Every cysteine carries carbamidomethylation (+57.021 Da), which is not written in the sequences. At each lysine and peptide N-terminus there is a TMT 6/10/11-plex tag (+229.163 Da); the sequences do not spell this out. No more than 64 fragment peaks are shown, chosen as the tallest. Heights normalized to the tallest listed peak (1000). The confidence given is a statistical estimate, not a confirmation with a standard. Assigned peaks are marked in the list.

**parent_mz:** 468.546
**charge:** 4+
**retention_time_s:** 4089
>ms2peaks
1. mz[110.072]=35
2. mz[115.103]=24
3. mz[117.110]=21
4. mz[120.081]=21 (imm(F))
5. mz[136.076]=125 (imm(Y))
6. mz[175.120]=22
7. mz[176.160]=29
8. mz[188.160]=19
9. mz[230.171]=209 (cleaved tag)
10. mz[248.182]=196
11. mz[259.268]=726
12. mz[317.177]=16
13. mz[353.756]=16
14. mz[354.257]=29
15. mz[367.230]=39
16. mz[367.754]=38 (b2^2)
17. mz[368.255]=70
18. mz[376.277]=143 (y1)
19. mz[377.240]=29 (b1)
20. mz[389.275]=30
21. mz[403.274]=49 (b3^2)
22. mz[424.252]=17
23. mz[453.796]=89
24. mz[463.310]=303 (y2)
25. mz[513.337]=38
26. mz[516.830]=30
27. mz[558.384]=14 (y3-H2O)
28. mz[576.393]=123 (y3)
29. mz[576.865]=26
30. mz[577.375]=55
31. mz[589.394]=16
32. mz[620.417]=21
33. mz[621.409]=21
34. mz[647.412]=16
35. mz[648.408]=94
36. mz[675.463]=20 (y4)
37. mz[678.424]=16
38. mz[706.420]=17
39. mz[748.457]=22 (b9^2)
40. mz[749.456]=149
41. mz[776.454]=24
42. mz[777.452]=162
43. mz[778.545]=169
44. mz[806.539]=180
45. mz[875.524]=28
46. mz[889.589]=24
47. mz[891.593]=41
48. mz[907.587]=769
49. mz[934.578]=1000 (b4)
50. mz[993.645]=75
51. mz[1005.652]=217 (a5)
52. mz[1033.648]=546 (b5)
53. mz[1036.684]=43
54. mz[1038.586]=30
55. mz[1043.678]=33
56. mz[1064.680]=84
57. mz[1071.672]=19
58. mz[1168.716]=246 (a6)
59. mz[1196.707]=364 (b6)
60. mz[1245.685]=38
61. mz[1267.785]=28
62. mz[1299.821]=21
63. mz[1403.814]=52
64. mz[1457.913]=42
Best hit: FKAEVYVLSK
Confidence: 99%
Other possibilities: none
Elemental formula: C81[13C]12H150N15[15N]3O21 | Calculated monoisotopic mass: 1870.1537 Da | Matched intensity: 48% | Bond coverage: 9 of 9 | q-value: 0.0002 | Observed mass: 1870.155 Da

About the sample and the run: Origin (species): Bacillus subtilis PY79. Conditions of this sample: strain: PY79; material: mature spores; extract: high pH reversed-phase peptide fraction; fraction: 8. Peptides were produced with trypsin as the protease. Recorded on Orbitrap Fusion.